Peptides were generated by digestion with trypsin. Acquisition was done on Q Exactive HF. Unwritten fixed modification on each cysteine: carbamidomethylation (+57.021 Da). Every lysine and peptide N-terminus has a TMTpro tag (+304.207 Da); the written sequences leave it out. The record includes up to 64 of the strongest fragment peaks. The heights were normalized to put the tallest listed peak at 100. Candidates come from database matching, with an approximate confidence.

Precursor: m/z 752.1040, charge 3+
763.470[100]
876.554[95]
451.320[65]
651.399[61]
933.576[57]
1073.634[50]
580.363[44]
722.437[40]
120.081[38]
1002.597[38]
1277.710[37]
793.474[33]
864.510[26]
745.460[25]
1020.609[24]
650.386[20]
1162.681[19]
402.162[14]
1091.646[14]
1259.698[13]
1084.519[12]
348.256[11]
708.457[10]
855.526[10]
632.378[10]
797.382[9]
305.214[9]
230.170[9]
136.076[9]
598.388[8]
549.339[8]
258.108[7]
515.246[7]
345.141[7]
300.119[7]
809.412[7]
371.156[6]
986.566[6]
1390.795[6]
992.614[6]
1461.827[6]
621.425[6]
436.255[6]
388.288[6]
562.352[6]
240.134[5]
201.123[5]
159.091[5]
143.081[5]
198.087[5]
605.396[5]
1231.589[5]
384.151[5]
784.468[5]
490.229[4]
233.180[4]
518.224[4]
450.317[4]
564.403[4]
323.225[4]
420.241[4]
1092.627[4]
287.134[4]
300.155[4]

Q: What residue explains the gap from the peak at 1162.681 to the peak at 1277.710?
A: It works out to 115.029, which fits aspartate (D) (residue mass 115.027).

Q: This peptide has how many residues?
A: It contains 17 residues.

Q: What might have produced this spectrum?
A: MLTLLGSAADIAAAAEK
Probability correct: 0.99

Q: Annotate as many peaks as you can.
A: y1 +K = 451.32 | y2 +E = 580.36 | y3 +A = 651.40 | y4 +A = 722.44 | y5 +A = 793.47 | y6 +A = 864.51 | y8 +DI = 1092.63 | b1 +M = 436.26 | b2 +L = 549.34 | b3 +T = 650.39 | b4 +L = 763.47 | b5 +L = 876.55 | b6 +G = 933.58 | b7 +S = 1020.61 | b8 +A = 1091.65 | b9 +A = 1162.68 | b10 +D = 1277.71 | b11 +I = 1390.80 | b12 +A = 1461.83 | y2-H2O = 562.35 | b3-H2O = 632.38 | b4-H2O = 745.46 | b7-H2O = 1002.60 | b8-H2O = 1073.63 | b10-H2O = 1259.70 | a7 = 992.61 | int. AA = 143.08 | int. AAD = 258.11 | int. GSAA = 287.13 | int. ADI = 300.16 | int. SAAD = 345.14 | whole tag = 305.21